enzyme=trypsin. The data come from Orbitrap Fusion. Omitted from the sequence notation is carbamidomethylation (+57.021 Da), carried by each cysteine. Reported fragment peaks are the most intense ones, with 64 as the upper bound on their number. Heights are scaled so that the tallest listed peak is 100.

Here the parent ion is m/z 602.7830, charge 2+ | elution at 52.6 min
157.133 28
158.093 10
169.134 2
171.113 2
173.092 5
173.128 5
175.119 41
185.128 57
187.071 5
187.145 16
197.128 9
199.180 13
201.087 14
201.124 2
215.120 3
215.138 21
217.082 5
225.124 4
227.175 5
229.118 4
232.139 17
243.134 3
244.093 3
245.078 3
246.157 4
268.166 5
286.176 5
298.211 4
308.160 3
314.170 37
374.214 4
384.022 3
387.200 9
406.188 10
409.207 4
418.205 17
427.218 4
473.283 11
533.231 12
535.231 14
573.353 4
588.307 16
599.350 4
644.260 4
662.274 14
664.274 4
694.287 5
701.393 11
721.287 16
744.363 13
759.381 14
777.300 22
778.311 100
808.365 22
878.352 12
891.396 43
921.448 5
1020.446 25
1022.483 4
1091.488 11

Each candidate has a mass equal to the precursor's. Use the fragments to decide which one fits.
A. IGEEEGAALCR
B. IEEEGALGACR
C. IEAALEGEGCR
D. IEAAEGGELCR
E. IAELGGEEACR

E, namely IAELGGEEACR. Tally of matched b and y ions: 3 for A, 4 for B, 5 for C, 5 for D and 11 for E.

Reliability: near certain
Matched peaks:
157.133 → a(2)
158.093 → y(1)-NH3
171.113 → internal LG
173.092 → internal AE-CO
175.119 → y(1)
185.128 → b(2)
187.071 → internal GE
201.087 → internal AE
215.138 → internal EL-CO
225.124 → internal EL-H2O
243.134 → internal EL
244.093 → internal GGE
286.176 → a(3)
314.170 → b(3)
406.188 → y(3)
535.231 → y(4)
664.274 → y(5)
721.287 → y(6)
778.311 → y(7)
891.396 → y(8)
1020.446 → y(9)
1091.488 → y(10)
Likely co-fragmented peptide: SGDDELDVQAR [z=2] - y(2) 246.157, y(3) 374.214, y(4) 473.283, y(5) 588.307, y(6) 701.393